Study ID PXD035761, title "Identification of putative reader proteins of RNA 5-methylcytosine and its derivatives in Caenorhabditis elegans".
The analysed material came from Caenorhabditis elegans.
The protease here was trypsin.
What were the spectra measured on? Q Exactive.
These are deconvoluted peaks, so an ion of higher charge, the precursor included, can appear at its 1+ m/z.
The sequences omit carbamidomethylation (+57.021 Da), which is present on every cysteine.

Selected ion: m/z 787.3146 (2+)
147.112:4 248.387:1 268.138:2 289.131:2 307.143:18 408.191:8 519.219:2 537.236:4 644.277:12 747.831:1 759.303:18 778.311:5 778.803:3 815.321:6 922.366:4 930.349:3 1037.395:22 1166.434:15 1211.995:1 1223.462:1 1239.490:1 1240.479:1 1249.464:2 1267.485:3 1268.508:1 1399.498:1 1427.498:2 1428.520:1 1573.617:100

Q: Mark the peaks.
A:
ion	m/z
y1	147.112
y2	307.143
y3	408.191
y4	537.236
y6	815.321
y7	930.349
b2	268.138
b5	644.277
b6	759.303
b7	922.366
b8	1037.395
b9	1166.434
b10	1267.485
b11	1427.498
y2-18	289.131
y4-18	519.219
b10-18	1249.464
a10	1239.490
precursor-18^2	778.311
precursor-17^2	778.803
precursor	1573.617

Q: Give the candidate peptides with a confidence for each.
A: [-17.0265]-QRFNDDYDETCK
ID confidence: confident
Runners-up: none in contention

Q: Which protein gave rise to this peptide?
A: Bms1-type G domain-containing protein (CELE_Y61A9LA.10, Q9N306), residues 609 to 620.